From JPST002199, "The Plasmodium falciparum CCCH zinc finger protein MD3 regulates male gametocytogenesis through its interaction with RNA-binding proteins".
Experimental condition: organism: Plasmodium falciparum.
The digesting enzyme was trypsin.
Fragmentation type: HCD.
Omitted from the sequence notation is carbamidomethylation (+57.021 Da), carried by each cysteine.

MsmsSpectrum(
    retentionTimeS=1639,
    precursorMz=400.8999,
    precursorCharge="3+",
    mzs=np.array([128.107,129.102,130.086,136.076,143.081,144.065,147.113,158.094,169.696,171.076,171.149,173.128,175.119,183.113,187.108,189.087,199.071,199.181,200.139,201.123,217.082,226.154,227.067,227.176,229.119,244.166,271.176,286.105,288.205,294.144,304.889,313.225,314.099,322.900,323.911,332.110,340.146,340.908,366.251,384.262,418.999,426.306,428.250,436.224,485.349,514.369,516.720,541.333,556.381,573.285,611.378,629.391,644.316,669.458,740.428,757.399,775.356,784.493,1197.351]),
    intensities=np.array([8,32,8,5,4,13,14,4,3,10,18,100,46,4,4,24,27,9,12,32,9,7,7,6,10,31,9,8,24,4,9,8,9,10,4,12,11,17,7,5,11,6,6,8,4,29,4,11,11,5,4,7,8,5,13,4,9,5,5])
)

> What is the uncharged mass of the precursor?
1199.678 Da; that is (m/z − 1.00728) times 3.

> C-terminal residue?
Lysine, written K.

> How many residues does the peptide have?
11 residues.

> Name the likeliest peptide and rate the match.
SIDTDIAKIPK
Probability: 0.99

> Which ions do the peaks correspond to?
y1-H2O 129.102, y1-NH3 130.086, y1 147.113, a2 173.128, b2-H2O 183.113, b2 201.123, y2-H2O 226.154, y2 244.166, IAK internal 313.225, DTD-H2O internal 314.099, DTD internal 332.110, IAKI internal 426.306, DIAK internal 428.250, y4 485.349, y5 556.381, y7 784.493
Probably co-isolated: VVDLMAHMASK/3 at m/z 401.21, with y4 436.224, y5 573.285, y6 644.316, y7 775.356